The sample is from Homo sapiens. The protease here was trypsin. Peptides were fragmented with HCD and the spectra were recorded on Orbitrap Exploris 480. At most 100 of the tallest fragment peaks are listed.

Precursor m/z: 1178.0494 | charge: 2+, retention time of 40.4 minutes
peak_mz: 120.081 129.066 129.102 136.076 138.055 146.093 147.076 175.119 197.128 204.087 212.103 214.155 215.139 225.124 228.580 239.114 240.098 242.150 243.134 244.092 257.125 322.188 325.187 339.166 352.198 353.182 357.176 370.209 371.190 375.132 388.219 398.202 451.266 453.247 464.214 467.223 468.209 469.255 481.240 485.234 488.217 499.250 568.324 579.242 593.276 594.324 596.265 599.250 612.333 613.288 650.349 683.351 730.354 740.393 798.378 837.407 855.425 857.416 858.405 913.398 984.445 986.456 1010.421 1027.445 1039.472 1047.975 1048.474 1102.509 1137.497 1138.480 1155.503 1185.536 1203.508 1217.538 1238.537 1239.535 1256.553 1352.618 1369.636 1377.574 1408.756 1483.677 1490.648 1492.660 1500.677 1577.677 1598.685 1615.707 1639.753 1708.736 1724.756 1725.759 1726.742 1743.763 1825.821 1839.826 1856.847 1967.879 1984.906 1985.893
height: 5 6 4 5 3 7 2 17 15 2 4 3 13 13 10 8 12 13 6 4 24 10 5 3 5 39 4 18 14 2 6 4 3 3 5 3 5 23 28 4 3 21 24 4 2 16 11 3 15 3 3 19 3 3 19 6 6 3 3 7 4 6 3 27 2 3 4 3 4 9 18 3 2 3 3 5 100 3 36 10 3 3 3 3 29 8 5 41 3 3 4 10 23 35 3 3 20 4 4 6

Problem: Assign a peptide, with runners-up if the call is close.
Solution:
1. EIQQLQDMITQNDDDVFFR: 99%

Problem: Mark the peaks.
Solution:
imm. F	120.081
y1	175.119
int(IQ-CO)	214.155
a2	215.139
b2-H2O	225.124
int(IQ)	242.150
b2	243.134
int(QD)	244.092
int(QQ)	257.125
y2	322.188
b3-H2O	353.182
int(LQD)	357.176
int(IQQ)	370.209
b3	371.190
int(QDM)	375.132
y3	469.255
b4-H2O	481.240
int(QLQD)	485.234
int(LQDM)	488.217
b4	499.250
y4	568.324
b5-H2O	594.324
b5	612.333
y5	683.351
b6	740.393
y6	798.378
b7-H2O	837.407
b7	855.425
y7	913.398
y16-NH3^2	984.445
b8	986.456
y8-NH3	1010.421
y8	1027.445
y17-H2O^2	1047.975
y17-NH3^2	1048.474
y9-H2O	1137.497
y9-NH3	1138.480
y9	1155.503
y10-H2O	1238.537
y10-NH3	1239.535
y10	1256.553
y11-NH3	1352.618
y11	1369.636
y12	1500.677
y13-NH3	1598.685
y13	1615.707
y14-H2O	1725.759
y14-NH3	1726.742
y14	1743.763
y15-NH3	1839.826
y15	1856.847
y16-NH3	1967.879
y16	1984.906
y16 M+1	1985.893

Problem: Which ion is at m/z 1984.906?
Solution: That peak, m/z 1984.906, is y16: the last 16 residues (QLQDMITQNDDDVFFR), charge 1+.